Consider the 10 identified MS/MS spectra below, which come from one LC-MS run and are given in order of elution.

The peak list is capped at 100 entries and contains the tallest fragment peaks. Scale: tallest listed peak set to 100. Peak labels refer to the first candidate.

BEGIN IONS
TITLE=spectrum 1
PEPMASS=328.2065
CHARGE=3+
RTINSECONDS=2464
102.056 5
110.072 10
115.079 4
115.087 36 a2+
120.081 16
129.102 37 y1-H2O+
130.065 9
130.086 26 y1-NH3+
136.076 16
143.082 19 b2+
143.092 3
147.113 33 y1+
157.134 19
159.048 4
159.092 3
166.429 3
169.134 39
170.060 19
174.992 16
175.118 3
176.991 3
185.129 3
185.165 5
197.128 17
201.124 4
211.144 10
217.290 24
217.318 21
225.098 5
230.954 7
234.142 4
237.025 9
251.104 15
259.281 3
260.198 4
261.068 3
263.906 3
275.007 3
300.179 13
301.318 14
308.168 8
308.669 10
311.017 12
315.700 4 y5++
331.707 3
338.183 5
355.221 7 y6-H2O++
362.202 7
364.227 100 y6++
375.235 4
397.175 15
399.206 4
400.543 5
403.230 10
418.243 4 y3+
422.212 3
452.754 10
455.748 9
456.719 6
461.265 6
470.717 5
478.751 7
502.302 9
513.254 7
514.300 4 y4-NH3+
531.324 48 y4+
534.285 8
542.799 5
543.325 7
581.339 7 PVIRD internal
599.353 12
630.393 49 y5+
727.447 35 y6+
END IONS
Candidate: AALPVIRDK, probability 0.99
Calculated mass: 981.5971 Da
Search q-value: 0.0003
Neutral mass: 981.598 Da
Residues whose order the peaks leave open: R7-D8

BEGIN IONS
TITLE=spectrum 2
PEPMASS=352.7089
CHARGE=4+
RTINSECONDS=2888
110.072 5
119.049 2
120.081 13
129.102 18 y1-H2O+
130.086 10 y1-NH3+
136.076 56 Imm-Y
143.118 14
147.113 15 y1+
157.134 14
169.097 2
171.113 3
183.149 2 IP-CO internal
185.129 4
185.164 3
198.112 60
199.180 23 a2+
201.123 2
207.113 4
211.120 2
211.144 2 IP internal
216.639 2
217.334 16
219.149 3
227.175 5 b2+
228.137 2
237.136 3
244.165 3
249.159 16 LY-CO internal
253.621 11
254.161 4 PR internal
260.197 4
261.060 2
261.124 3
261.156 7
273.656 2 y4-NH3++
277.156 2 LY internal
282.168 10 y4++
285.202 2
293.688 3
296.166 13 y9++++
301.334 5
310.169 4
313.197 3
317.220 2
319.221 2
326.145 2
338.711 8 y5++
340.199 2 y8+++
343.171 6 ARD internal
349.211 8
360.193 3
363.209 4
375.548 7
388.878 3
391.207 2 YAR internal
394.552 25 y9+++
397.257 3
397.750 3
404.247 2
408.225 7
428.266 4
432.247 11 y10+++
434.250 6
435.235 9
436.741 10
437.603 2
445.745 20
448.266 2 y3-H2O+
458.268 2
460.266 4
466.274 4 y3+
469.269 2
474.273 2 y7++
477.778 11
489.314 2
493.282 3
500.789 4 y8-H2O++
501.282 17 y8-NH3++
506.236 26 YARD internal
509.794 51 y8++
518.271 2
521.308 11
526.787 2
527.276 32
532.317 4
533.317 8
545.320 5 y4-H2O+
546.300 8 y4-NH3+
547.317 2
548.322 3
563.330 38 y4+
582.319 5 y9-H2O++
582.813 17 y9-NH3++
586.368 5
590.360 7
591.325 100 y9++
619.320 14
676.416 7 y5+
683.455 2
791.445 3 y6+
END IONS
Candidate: LLYARDIPRYK, probability 0.99
Calculated mass: 1406.8034 Da
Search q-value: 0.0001
Neutral mass: 1406.806 Da
Residues whose order the peaks leave open: R9-Y10

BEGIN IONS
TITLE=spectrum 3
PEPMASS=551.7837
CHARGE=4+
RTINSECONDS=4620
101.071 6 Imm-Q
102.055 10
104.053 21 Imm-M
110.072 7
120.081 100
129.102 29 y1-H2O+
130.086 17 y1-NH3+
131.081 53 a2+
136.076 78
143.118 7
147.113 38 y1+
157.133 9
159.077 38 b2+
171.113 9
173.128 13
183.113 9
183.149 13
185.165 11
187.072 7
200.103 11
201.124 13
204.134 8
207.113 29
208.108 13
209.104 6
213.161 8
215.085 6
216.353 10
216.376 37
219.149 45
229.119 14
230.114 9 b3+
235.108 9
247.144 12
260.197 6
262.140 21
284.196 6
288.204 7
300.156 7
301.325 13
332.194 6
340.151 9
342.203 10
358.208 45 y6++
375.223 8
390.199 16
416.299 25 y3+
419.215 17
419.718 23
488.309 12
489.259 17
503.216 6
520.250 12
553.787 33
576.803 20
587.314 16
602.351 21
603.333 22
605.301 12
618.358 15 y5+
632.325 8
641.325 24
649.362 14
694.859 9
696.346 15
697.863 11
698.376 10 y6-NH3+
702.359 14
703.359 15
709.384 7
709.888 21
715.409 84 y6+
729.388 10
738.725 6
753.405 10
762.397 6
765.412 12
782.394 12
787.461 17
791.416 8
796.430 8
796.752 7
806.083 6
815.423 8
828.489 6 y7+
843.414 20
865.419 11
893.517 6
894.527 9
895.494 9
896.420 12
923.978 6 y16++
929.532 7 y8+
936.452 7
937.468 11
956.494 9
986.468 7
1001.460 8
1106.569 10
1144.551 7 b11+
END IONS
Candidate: SAAQDLDRMGVMTLPSDLRK, probability 0.99
Calculated mass: 2203.1089 Da
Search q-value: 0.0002
Neutral mass: 2203.106 Da
Residues whose order the peaks leave open: S1-A2, D5-V11, S16-D17, L18-R19

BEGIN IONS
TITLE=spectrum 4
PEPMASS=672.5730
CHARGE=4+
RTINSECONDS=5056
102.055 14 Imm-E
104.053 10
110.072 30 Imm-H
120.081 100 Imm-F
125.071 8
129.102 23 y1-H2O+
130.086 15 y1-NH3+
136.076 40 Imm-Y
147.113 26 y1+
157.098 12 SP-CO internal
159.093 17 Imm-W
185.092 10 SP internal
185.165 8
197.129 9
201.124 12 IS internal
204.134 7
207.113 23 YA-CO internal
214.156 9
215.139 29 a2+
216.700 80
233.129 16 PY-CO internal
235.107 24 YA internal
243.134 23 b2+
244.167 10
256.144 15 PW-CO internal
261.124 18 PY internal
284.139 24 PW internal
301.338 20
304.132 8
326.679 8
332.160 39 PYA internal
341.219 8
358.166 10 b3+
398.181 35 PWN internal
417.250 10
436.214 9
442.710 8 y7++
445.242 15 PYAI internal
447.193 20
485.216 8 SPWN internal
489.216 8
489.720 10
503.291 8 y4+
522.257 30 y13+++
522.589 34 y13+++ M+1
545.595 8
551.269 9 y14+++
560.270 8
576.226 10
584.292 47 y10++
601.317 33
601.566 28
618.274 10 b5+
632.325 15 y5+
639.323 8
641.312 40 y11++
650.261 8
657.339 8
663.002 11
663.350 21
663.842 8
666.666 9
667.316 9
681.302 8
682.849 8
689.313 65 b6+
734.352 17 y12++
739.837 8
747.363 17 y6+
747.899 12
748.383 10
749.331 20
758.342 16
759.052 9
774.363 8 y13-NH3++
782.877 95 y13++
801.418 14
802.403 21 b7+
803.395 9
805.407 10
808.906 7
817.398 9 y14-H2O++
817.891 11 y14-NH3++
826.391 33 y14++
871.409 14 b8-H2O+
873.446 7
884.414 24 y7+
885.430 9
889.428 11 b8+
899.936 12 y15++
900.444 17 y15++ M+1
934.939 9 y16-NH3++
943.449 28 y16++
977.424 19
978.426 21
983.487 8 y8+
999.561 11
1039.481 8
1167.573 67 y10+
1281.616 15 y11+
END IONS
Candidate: IEDPYAISFSPWNPSVHDEAREK, probability 0.99
Calculated mass: 2686.2663 Da
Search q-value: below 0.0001
Neutral mass: 2686.263 Da
Residues whose order the peaks leave open: I1-E2, P4-Y5, P14-S15, A20-E22

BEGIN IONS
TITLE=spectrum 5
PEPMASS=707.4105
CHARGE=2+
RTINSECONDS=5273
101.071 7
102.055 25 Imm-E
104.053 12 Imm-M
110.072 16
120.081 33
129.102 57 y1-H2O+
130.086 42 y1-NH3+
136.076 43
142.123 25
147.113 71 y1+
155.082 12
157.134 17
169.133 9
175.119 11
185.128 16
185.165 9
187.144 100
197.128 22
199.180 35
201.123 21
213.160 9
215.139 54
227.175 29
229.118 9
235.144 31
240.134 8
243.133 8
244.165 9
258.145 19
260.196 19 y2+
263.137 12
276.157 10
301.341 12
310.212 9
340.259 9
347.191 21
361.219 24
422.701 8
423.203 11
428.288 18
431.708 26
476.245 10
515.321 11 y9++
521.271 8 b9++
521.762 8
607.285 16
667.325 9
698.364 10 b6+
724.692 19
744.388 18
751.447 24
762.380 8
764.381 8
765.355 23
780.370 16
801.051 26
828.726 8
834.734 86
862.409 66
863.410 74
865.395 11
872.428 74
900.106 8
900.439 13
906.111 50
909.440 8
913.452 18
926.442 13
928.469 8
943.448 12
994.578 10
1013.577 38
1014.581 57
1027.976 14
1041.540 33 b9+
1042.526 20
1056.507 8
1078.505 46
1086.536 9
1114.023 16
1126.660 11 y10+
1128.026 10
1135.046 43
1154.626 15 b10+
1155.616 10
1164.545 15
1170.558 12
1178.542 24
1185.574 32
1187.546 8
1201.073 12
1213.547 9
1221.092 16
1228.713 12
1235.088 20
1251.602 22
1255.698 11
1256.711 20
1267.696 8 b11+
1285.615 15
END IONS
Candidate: RMPALETLEILK, probability 0.90
Calculated mass: 1412.8061 Da
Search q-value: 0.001
Neutral mass: 1412.806 Da
Residues whose order the peaks leave open: R1-M2, A4-E6, T7-E9
Another precursor seems to contribute: YVPRAVLVDLEPGTMDSVR, charge 3, m/z 706.37; its peaks: y1+ at 175.119 | b2+ at 263.137 | y3+ at 361.219 | y4+ at 476.245 | y5+ at 607.285 | y7+ at 765.355 | y8+ at 862.409 | b9+ at 1013.577 | b11+ at 1255.698

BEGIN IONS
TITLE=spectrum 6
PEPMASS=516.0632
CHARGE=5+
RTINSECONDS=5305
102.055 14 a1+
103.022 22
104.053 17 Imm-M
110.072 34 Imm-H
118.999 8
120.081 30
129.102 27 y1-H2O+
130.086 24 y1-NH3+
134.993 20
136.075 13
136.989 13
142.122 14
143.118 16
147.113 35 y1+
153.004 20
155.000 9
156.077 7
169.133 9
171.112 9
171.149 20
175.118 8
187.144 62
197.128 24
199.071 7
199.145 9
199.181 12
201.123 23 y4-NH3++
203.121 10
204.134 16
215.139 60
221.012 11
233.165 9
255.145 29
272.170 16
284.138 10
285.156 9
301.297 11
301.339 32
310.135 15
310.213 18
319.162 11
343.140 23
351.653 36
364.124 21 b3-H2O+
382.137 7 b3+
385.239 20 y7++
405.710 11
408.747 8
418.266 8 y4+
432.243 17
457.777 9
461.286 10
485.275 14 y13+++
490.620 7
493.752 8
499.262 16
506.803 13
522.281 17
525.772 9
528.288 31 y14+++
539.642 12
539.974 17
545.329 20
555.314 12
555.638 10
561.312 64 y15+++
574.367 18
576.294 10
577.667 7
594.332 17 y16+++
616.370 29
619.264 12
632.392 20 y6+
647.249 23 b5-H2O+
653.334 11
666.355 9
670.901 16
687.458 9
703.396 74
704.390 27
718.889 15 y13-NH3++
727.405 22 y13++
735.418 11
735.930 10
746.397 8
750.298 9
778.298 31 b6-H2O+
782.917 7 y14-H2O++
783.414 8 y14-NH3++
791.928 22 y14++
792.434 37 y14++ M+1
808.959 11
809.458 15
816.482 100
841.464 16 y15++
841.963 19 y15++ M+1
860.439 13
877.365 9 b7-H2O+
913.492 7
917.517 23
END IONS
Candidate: EDHPWMVVEGIRQTEHTLTGLK, probability 0.90
Calculated mass: 2575.2853 Da
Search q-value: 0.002
Neutral mass: 2575.280 Da
Residues whose order the peaks leave open: E1-H3, P4-M6, G10-E15, T17-L18, T19-L21
Another precursor seems to contribute: LTLSALLDGK, charge 2, m/z 515.81; its peaks: y2+ at 204.134 | b2+ at 215.139 | y3+ at 319.162 | y4+ at 432.243 | y5+ at 545.329 | y6+ at 616.370 | y7+ at 703.396 | y8+ at 816.482

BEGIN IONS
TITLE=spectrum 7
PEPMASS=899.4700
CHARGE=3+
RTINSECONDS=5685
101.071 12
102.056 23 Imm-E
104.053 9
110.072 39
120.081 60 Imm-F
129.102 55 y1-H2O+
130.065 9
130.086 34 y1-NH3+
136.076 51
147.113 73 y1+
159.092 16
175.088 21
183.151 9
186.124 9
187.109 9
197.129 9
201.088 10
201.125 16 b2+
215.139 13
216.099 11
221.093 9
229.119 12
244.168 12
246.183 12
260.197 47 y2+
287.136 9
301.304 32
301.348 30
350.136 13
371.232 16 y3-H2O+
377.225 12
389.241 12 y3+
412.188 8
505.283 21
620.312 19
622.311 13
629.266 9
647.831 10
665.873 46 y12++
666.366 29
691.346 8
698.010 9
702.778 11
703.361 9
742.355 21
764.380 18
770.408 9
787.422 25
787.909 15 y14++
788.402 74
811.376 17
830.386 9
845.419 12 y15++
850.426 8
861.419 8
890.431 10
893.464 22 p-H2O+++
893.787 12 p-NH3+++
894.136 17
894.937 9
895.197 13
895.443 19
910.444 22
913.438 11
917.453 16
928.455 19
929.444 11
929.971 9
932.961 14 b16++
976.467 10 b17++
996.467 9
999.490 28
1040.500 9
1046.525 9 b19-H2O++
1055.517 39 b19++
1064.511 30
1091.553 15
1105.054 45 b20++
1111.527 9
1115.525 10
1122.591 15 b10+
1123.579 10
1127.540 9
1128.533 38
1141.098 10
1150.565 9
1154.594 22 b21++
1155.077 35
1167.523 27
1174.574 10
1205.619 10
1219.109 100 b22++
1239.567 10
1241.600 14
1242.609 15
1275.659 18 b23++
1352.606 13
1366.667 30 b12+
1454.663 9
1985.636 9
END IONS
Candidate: SLRFSVFGIDEDERNVSTGVVELK, probability 0.90
Calculated mass: 2695.3817 Da
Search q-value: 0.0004
Neutral mass: 2695.388 Da
Residues whose order the peaks leave open: S1-L2, R3-I9, E11-D12, E13-V16, T18-G19

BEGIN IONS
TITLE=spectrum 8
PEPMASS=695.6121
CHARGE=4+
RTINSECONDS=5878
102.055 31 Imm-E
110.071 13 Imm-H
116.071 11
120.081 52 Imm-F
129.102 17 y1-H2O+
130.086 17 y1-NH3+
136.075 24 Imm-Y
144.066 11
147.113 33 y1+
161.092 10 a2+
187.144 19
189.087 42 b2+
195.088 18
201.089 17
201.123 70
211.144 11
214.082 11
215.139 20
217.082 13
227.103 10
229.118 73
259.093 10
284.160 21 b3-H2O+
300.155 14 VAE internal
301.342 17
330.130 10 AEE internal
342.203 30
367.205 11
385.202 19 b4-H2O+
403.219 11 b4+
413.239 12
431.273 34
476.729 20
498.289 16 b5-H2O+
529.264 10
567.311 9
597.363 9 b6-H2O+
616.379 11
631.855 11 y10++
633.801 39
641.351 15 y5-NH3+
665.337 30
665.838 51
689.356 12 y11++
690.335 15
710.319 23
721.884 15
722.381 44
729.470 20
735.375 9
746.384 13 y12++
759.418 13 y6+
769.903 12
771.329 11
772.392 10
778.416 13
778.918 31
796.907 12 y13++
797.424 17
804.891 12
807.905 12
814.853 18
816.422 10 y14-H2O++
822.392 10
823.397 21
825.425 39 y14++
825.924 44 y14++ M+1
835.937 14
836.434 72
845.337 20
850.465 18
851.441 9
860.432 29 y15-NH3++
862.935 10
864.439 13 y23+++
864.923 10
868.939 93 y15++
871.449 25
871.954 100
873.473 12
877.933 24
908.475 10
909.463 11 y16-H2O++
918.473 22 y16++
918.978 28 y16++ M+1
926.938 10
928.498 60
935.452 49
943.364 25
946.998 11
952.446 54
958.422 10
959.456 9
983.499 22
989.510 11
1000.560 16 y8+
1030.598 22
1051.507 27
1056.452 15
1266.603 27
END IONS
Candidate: STITIVAEEVSGTNDYVQLTFRAHK, probability 0.99
Calculated mass: 2778.4188 Da
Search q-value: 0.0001
Neutral mass: 2778.419 Da
Residues whose order the peaks leave open: S1-T2, I3-T4, I5-E9, Y16-V17, Q18-L19, T20-H24
Another precursor seems to contribute: DLLADLIGCQRLPEDQRK, charge 3, m/z 695.04; its peaks: b2+ at 229.118 | b3+ at 342.203 | b4+ at 413.239 | y3+ at 431.273 | y6+ at 772.392

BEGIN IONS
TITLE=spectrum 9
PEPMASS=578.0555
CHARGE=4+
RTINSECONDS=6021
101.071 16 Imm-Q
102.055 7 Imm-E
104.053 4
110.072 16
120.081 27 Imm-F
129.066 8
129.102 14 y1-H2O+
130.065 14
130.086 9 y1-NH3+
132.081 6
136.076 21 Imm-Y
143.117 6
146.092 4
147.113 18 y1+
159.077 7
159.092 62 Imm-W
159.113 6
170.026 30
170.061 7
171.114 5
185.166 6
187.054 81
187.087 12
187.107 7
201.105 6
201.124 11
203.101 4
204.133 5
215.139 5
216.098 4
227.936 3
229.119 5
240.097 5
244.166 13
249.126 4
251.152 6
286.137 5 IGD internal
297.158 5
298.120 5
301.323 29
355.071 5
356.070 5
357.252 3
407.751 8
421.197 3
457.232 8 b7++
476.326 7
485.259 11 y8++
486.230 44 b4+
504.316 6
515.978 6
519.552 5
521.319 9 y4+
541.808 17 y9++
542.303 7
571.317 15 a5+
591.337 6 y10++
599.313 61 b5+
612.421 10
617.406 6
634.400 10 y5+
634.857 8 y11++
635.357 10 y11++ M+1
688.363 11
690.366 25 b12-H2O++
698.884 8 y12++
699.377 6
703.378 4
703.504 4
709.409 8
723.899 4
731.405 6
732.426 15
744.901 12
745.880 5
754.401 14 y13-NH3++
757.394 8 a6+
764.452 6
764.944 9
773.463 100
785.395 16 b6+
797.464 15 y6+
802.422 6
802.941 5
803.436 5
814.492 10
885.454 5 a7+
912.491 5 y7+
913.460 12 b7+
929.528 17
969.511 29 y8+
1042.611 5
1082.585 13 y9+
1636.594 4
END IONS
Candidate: RAEEIWQQSVIGDYLARFK, probability 0.99
Calculated mass: 2308.1964 Da
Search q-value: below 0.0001
Neutral mass: 2308.193 Da
Residues whose order the peaks leave open: R1-E4, A16-F18

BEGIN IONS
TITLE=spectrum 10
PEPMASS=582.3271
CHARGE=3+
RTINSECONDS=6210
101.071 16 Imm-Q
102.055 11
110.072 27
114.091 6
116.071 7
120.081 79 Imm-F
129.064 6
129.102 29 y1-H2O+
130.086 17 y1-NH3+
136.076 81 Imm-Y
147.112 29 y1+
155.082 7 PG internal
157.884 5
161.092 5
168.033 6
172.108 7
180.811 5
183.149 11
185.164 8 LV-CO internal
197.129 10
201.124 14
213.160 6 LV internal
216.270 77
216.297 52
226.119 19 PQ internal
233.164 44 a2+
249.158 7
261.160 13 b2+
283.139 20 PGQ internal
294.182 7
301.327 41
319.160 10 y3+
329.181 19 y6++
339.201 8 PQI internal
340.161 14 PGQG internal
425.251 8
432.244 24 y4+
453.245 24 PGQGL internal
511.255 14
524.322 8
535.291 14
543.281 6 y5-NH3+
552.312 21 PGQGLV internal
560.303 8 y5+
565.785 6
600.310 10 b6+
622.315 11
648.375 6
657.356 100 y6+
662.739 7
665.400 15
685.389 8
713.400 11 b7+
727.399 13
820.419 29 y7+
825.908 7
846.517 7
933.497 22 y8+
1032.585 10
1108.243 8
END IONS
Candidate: FLPGQGLVLYPQIGDK, probability 0.99
Calculated mass: 1743.9560 Da
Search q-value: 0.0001
Neutral mass: 1743.959 Da
Residues whose order the peaks leave open: F1-L2, P3-G6, G14-D15

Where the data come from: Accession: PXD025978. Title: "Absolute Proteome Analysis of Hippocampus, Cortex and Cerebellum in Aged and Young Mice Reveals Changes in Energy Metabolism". organism=Mus musculus. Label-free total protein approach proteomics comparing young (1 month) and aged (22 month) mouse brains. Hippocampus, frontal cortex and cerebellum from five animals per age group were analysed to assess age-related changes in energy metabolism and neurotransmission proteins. Digestion enzyme: trypsin. Acquisition details: instrument Q Exactive HF, fragmentation HCD.